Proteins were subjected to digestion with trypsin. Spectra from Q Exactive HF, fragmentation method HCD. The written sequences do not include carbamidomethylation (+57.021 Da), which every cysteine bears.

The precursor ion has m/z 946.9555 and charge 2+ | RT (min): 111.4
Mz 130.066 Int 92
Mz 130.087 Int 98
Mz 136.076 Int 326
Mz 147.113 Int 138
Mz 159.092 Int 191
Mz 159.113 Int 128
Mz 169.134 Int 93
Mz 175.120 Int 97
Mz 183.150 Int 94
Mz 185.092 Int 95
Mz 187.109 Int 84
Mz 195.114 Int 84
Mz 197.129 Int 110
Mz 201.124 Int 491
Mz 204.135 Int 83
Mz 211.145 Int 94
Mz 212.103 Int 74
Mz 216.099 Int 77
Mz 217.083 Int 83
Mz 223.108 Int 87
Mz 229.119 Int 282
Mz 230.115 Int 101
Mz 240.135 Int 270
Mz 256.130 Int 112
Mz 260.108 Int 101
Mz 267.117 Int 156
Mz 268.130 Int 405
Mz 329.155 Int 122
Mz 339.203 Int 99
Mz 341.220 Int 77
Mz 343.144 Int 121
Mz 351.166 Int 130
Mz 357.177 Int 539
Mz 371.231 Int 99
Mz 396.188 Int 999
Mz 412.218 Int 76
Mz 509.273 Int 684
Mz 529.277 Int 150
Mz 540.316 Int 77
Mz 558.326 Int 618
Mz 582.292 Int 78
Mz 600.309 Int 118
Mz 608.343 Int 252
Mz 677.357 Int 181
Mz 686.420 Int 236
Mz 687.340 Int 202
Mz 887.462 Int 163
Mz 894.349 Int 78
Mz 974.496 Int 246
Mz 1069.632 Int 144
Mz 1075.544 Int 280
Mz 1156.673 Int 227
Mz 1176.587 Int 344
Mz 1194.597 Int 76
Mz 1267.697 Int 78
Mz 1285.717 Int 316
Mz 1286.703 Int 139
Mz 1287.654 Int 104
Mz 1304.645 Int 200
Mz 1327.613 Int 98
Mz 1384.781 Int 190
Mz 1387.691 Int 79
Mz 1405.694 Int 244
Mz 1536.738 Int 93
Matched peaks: 175.120 y1; 201.124 a2; 229.119 b2; 268.130 int. LGD(-h2o); 329.155 y3; 357.177 b3; 529.277 y5; 582.292 y6-H2O; 600.309 y6; 687.340 y7; 887.462 y9; 974.496 y10; 1075.544 y11; 1176.587 y12; 1304.645 y13; 1387.691 y14-H2O; 1405.694 y14; 1536.738 y15
Peptide: DIQMTQTTSSLSASLGD(-h2o)R
How sure: fairly high
Modified residues: dehydration on D17; Mass error: +1.0 ppm; Matched intensity: 34%; Backbone bonds with an ion: 13 of 17; Observed mass: 1891.896 Da